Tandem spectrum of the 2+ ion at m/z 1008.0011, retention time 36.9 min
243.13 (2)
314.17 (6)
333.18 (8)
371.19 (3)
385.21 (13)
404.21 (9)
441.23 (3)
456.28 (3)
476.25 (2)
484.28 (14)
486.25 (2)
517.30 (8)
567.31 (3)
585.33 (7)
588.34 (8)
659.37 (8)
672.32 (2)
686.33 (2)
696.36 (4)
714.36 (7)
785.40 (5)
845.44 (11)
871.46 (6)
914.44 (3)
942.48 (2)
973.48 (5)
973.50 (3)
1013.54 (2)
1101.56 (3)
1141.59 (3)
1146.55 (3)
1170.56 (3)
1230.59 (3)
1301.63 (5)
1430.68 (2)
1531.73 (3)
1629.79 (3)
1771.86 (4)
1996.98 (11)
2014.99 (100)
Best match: unidentified
Observed mass: 2013.988 Da

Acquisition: Source organism: Caulobacter vibrioides NA1000. The sample: strain: NA1000; material: whole cells. Peptides were generated by digestion with trypsin. Mass spectrometer: timsTOF Pro.